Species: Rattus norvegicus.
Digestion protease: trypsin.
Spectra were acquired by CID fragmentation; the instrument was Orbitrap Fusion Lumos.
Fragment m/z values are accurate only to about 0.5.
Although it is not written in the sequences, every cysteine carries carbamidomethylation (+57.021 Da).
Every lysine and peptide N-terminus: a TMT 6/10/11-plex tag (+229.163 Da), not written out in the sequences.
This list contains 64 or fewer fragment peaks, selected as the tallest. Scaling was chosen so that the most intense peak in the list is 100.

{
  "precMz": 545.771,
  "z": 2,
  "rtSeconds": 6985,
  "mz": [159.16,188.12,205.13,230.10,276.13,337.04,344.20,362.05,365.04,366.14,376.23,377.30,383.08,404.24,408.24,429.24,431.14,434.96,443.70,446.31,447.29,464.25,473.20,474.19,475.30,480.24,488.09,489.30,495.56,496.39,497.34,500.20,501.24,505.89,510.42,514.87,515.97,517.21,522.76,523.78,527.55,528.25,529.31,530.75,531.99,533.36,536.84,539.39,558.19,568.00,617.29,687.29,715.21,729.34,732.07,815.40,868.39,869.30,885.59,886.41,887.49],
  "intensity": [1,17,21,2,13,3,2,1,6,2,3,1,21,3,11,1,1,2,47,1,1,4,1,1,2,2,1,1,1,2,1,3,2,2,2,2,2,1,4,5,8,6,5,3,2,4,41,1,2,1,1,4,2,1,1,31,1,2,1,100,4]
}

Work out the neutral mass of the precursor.
1089.527 Da, obtained as 2 × (m/z − 1.00728).

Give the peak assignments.
188.12 is y1-NH3 | 205.13 is y1 | 276.13 is y2 | 404.24 is y3 | 533.36 is y4 | 536.84 is precursor-H2O(2+) | 558.19 is b3 | 687.29 is b4 | 815.40 is b5 | 886.41 is b6 | 887.49 is b6 isotope

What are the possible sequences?
AQEEQAW
Probability: 0.98
Runners-up: none in contention